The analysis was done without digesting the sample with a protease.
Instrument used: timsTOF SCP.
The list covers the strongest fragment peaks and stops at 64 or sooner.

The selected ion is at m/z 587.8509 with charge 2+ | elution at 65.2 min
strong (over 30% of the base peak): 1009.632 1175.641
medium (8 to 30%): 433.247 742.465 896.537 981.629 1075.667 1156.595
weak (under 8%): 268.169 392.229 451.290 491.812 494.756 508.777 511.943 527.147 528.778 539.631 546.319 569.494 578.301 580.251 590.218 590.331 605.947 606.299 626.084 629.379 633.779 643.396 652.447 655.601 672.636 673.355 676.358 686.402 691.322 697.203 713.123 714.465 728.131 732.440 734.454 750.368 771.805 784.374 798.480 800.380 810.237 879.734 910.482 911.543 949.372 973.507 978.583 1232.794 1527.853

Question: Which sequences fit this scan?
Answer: VPYRLLPGIF (99%)

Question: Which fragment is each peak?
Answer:
* 268.169 = int LPG
* 433.247 = y4
* 629.379 = b5
* 643.396 = int PYRLL
* 714.465 = a6
* 742.465 = b6
* 798.480 = y7-NH3
* 896.537 = b8
* 978.583 = y8
* 981.629 = a9
* 1009.632 = b9

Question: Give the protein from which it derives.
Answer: 7-dehydrocholesterol reductase (DHCR7, Q9UBM7), residues 466 to 475.

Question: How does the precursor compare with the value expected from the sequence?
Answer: A theoretical m/z of 587.8528 puts the error at -3.2 ppm.